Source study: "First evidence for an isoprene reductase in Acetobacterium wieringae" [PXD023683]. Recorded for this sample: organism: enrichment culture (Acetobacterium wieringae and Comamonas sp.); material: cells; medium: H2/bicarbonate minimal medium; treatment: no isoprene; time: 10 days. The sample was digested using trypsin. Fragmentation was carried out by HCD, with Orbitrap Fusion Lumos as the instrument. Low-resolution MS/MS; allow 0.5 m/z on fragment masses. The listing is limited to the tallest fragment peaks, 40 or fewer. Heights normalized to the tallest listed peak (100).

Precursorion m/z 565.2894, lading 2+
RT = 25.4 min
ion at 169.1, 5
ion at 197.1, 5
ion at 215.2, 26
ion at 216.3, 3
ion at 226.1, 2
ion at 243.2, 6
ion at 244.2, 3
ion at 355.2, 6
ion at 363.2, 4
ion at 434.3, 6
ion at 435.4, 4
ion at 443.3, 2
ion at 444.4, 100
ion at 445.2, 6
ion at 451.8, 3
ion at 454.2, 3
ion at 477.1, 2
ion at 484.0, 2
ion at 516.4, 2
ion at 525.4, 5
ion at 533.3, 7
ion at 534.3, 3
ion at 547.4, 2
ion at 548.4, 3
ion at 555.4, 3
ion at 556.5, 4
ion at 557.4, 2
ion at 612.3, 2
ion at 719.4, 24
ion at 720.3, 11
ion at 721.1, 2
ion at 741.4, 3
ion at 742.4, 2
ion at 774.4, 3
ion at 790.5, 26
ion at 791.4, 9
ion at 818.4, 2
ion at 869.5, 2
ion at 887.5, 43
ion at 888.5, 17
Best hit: EIPAGEVASEK (99%)
Mods: none
Theoretical neutral mass: 1128.5663 Da
Error: -1.8 ppm
Bond coverage: 6 of 10
Fragment annotation:
ion at 169.1, 5 (?)
ion at 197.1, 5 (?)
ion at 215.2, 26 (a2+)
ion at 216.3, 3 (?)
ion at 226.1, 2 (?)
ion at 243.2, 6 (b2+)
ion at 244.2, 3 (?)
ion at 355.2, 6 (?)
ion at 363.2, 4 (y3+)
ion at 434.3, 6 (y4+)
ion at 435.4, 4 (?)
ion at 443.3, 2 (?)
ion at 444.4, 100 (y9++)
ion at 445.2, 6 (?)
ion at 451.8, 3 (?)
ion at 454.2, 3 (?)
ion at 477.1, 2 (?)
ion at 484.0, 2 (?)
ion at 516.4, 2 (y5-NH3+)
ion at 525.4, 5 (?)
ion at 533.3, 7 (y5+)
ion at 534.3, 3 (y5+ iso1)
ion at 547.4, 2 (?)
ion at 548.4, 3 (?)
ion at 555.4, 3 (?)
ion at 556.5, 4 (parent-H2O++)
ion at 557.4, 2 (?)
ion at 612.3, 2 (?)
ion at 719.4, 24 (y7+)
ion at 720.3, 11 (y7+ iso1)
ion at 721.1, 2 (?)
ion at 741.4, 3 (?)
ion at 742.4, 2 (?)
ion at 774.4, 3 (?)
ion at 790.5, 26 (y8+)
ion at 791.4, 9 (y8+ iso1)
ion at 818.4, 2 (?)
ion at 869.5, 2 (y9-H2O+)
ion at 887.5, 43 (y9+)
ion at 888.5, 17 (y9+ iso1)